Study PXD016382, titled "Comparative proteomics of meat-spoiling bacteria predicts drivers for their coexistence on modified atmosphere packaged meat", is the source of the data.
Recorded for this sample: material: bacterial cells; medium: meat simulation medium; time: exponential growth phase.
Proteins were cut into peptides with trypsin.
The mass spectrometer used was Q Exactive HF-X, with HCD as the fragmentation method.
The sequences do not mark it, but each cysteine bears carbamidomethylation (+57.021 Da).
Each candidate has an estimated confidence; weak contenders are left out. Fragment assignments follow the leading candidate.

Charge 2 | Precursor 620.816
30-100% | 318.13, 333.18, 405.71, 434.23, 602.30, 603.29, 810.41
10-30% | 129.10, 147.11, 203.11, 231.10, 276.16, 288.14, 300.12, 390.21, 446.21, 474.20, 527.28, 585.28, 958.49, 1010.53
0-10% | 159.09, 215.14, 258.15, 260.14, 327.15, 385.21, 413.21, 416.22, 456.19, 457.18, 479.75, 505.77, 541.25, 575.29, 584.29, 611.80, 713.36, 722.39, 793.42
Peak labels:
ion	m/z
y7	810.41
b3	318.13
y7²⁺	405.71
b3-H2O	300.12
b2	231.10
a2	203.11
y9	1010.53
y5	527.28
y4	390.21
immonium W	159.09
precursor-H2O²⁺	611.80
y6	713.36
b4-H2O	413.21
y9²⁺	505.77
Possible peptides:
1. TESLPWHSAGR (very high, 99%)
Cleavages seen: 6 of 10; Precursor neutral mass: 1239.617 Da